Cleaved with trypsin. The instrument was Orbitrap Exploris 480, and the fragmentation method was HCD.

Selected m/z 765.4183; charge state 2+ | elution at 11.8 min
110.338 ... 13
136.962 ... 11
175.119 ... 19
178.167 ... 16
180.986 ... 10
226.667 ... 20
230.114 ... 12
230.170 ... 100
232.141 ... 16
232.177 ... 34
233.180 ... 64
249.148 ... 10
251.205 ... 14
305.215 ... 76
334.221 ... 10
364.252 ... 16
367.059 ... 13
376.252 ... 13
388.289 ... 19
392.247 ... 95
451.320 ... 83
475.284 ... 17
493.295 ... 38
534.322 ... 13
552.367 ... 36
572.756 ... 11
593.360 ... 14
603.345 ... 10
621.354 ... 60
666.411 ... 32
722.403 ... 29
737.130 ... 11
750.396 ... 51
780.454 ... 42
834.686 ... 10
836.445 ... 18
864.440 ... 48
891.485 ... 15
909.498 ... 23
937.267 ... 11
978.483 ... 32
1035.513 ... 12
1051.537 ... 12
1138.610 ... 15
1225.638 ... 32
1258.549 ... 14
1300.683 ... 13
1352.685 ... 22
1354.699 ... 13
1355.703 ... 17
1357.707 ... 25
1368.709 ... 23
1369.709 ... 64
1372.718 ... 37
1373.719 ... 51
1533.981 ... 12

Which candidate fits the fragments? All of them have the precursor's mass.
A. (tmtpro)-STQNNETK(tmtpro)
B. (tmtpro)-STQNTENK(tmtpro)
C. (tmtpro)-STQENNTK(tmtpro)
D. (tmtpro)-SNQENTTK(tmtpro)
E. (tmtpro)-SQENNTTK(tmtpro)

Answer: C
How many b and y ions does each candidate match? 8 for A, 7 for B, 12 for C, 5 for D and 5 for E.

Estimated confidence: very strong, 99%
Fragment assignments: 392.247 = b1, 451.320 = y1, 305.215 = tag ion, 621.354 = b3, 750.396 = b4, 864.440 = b5, 780.454 = y4, 493.295 = b2, 552.367 = y2, 978.483 = b6, 666.411 = y3, 722.403 = a4, 909.498 = y5, 836.445 = a5, 475.284 = b2-H2O, 364.252 = a1, 1138.610 = y7, 891.485 = y5-H2O, 593.360 = a3, 230.114 = internal TQ, 603.345 = b3-H2O